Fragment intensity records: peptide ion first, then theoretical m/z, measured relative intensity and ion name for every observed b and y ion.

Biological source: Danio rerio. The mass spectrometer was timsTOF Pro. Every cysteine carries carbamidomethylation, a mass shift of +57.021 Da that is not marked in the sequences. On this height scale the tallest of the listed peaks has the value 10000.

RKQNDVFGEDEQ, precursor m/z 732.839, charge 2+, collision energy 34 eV
[276.12, 4399] (y_2)
[285.20, 6133] (b_2)
[391.15, 8535] (y_3)
[413.26, 5732] (b_3)
[520.19, 1466] (y_4)
[527.30, 7466] (b_4)
[577.21, 8799] (y_5)
[642.33, 10000] (b_5)
[724.28, 3467] (y_6)
[741.40, 7466] (b_6)
[823.35, 6934] (y_7)
[888.47, 4934] (b_7)
[945.49, 4133] (b_8)
[1074.53, 3201] (b_9)
[1180.48, 4666] (y_10)
[1189.56, 4534] (b_10)
[1318.60, 1466] (b_11)

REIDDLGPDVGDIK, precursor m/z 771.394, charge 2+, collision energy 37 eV
[260.20, 6948] (y_2)
[375.22, 10000] (y_3)
[432.25, 6611] (y_4)
[514.26, 8135] (b_4)
[531.31, 4746] (y_5)
[629.29, 7964] (b_5)
[742.37, 6440] (b_6)
[743.39, 3899] (y_7)
[799.39, 3899] (b_7)
[800.41, 6777] (y_8)
[913.50, 3560] (y_9)
[1011.47, 6104] (b_9)
[1110.54, 4746] (b_10)
[1282.59, 3899] (b_12)
[1395.68, 1526] (b_13)

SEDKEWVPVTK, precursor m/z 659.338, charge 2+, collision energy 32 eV
[217.08, 474] (b_2)
[248.16, 1663] (y_2)
[332.11, 828] (b_3)
[347.23, 1068] (y_3)
[444.28, 10000] (y_4)
[460.20, 1041] (b_4)
[543.35, 2021] (y_5)
[589.25, 1716] (b_5)
[729.43, 1057] (y_6)
[775.33, 1324] (b_6)
[858.47, 2234] (y_7)
[874.39, 2386] (b_7)
[971.45, 649] (b_8)
[986.57, 207] (y_8)
[1070.52, 1172] (b_9)
[1101.59, 899] (y_9)
[1171.56, 60] (b_10)

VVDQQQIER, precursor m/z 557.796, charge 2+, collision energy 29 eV
[304.16, 10000] (y_2)
[314.17, 4077] (b_3)
[417.25, 2524] (y_3)
[545.30, 6992] (y_4)
[570.29, 3301] (b_5)
[673.36, 1942] (y_5)
[801.42, 3496] (y_6)
[916.45, 4272] (y_7)
[1015.52, 1942] (y_8)

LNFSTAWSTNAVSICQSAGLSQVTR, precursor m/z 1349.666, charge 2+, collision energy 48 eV
[276.17, 5420] (y_2)
[375.20, 2169] (b_3)
[375.24, 5664] (y_3)
[462.23, 1205] (b_4)
[503.29, 5903] (y_4)
[563.28, 5303] (b_5)
[590.33, 10000] (y_5)
[634.32, 4458] (b_6)
[703.41, 4338] (y_6)
[760.43, 6626] (y_7)
[820.40, 1205] (b_7)
[831.47, 2289] (y_8)
[907.43, 1445] (b_8)
[918.50, 7109] (y_9)
[1008.48, 2891] (b_9)
[1046.56, 4700] (y_10)
[1122.52, 1085] (b_10)
[1193.56, 1326] (b_11)
[1206.59, 5420] (y_11)
[1292.63, 2169] (b_12)
[1319.67, 1085] (y_12)
[1379.66, 1085] (b_13)
[1406.71, 3013] (y_13)

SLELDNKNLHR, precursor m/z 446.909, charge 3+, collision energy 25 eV
[201.12, 1376] (b_2)
[312.18, 5396] (y_2)
[330.17, 1746] (b_3)
[334.20, 2964] (y_5 2+)
[391.23, 8521] (y_6 2+)
[425.26, 9258] (y_3)
[443.25, 2434] (b_4)
[448.74, 4075] (y_7 2+)
[505.28, 7725] (y_8 2+)
[539.30, 5610] (y_4)
[569.80, 10000] (y_9 2+)
[626.34, 1217] (y_10 2+)
[667.40, 6245] (y_5)
[781.44, 1058] (y_6)
[896.47, 1904] (y_7)
[1009.55, 1058] (y_8)

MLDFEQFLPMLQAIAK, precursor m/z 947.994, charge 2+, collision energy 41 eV
[245.13, 883] (b_2)
[360.16, 10000] (b_3)
[402.27, 1030] (y_4)
[507.23, 3235] (b_4)
[530.33, 3823] (y_5)
[636.27, 3750] (b_5)
[643.41, 4043] (y_6)
[764.33, 1617] (b_6)
[774.45, 1544] (y_7)
[871.51, 2573] (y_8)
[911.40, 2573] (b_7)
[984.59, 2206] (y_9)
[1024.48, 883] (b_8)
[1121.53, 1323] (b_9)
[1131.66, 1471] (y_10)
[1259.72, 1544] (y_11)

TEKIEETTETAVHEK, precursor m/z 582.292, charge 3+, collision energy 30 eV
[342.69, 8691] (y_6 2+)
[359.19, 9521] (b_3)
[365.68, 7617] (b_6 2+)
[407.21, 7500] (y_7 2+)
[413.21, 10000] (y_3)
[416.21, 5713] (b_7 2+)
[457.73, 2620] (y_8 2+)
[472.28, 3928] (b_4)
[512.28, 2620] (y_4)
[581.78, 3096] (b_10 2+)
[583.32, 4167] (y_5)
[601.32, 1666] (b_5)
[684.37, 5596] (y_6)
[693.84, 7617] (y_12 2+)
[730.36, 1428] (b_6)
[757.89, 1190] (y_13 2+)
[813.41, 3215] (y_7)
[831.41, 2500] (b_7)
[914.46, 6904] (y_8)
[932.46, 1190] (b_8)
[1015.51, 1190] (y_9)
[1061.50, 2739] (b_9)

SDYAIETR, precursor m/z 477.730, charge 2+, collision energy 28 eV
[276.17, 2174] (y_2)
[366.13, 5044] (b_3)
[405.21, 10000] (y_3)
[437.17, 3999] (b_4)
[518.29, 7827] (y_4)
[589.33, 6436] (y_5)
[679.29, 2000] (b_6)
[752.39, 3303] (y_6)
[867.42, 3218] (y_7)

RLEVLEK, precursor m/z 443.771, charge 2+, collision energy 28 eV
[270.19, 4431] (b_2)
[399.24, 6592] (b_3)
[488.31, 10000] (y_4)
[498.30, 5454] (b_4)
[611.39, 4885] (b_5)
[740.43, 3181] (b_6)

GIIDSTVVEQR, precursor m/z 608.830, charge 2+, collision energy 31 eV
[284.20, 8306] (b_3)
[303.18, 7075] (y_2)
[399.22, 10000] (b_4)
[432.22, 3538] (y_3)
[486.26, 3999] (b_5)
[531.29, 4768] (y_4)
[630.36, 3384] (y_5)
[686.37, 7383] (b_7)
[731.40, 3845] (y_6)
[818.44, 3076] (y_7)
[914.48, 1384] (b_9)
[933.46, 3691] (y_8)
[1046.55, 6309] (y_9)

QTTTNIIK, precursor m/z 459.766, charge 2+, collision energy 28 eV
[260.20, 4644] (y_2)
[373.28, 3691] (y_3)
[487.32, 3928] (y_4)
[546.25, 3452] (b_5)
[588.37, 10000] (y_5)
[659.34, 1190] (b_6)
[689.42, 6309] (y_6)
[790.47, 4524] (y_7)